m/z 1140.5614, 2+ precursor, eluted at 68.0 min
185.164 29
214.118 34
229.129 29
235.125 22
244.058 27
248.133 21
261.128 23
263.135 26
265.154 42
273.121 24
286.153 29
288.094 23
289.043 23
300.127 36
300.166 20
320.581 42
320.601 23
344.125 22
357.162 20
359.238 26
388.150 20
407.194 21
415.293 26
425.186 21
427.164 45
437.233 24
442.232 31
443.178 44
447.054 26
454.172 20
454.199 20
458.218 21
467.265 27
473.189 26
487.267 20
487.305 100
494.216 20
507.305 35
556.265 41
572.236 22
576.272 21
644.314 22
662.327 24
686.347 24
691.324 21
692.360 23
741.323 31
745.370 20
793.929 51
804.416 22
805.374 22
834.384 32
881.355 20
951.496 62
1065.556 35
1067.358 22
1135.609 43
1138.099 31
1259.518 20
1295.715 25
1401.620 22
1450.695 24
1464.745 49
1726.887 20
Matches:
* IVNDNPYGNGTAIFTTN(deam)GAIAR: 85%
Formula: C99H154N28O34
Monoisotopic mass: 2279.1182 Da
Backbone bonds with an ion: 8 of 21
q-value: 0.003
Precursor neutral mass: 2279.108 Da
Fragment annotation: 185.164 (a2) | 229.129 (y2-NH3) | 273.121 (internal-NGT) | 359.238 (y3) | 442.232 (b4) | 487.305 (y5) | 556.265 (b5) | 686.347 (y7-NH3) | 804.416 (y8) | 951.496 (y9) | 1135.609 (y11) | 1464.745 (y15)

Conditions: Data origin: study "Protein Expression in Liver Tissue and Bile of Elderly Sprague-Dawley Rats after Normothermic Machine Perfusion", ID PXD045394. Source organism: Rattus norvegicus. Liver tissue homogenized and lyophilized; bile after 6 h perfusion; FASP digestion and desalting; nanoHPLC (UltiMate 3000) coupled to ESI-QTOF Impact II; ProteinScape label-free quantification, emPAI for bile. Experimental condition: strain: Sprague-Dawley; material: liver tissue. Peptides were generated by digestion with trypsin. The measurements were made on impact II.